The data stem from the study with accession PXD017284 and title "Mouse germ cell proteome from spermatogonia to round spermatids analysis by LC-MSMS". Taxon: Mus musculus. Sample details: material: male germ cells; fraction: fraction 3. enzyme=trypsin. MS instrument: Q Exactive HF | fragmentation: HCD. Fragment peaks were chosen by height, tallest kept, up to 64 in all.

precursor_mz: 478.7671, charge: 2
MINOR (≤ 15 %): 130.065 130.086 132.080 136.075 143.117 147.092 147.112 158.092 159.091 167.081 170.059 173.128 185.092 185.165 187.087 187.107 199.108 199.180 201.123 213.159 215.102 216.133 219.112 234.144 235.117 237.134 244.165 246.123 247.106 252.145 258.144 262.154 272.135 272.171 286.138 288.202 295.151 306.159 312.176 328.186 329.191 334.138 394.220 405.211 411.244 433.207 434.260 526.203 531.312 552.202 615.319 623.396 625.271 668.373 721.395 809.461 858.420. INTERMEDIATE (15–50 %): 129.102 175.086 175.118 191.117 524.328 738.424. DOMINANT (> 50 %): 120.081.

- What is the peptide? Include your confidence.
  FADVIVHR [99%]

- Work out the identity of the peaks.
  [(120.081, "imm(F)"), (158.092, "y1-NH3"), (175.118, "y1"), (185.165, "internal VI-CO"), (187.107, "internal DV-CO"), (191.117, "a2"), (213.159, "internal VI"), (215.102, "internal DV"), (219.112, "b2"), (237.134, "internal VH"), (286.138, "internal ADV"), (295.151, "y2-NH3"), (312.176, "y2"), (328.186, "internal DVI"), (334.138, "b3"), (394.220, "y3-NH3"), (405.211, "a4"), (411.244, "y3"), (433.207, "b4"), (524.328, "y4"), (623.396, "y5"), (721.395, "y6-NH3"), (738.424, "y6"), (809.461, "y7")]

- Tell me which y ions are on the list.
  y1, y2, y3, y4, y5, y6 and y7.

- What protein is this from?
  DIS3-like exonuclease 2 (Dis3l2, Q8CI75), residues 704 to 711.

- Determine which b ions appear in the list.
  b2, b3 and b4.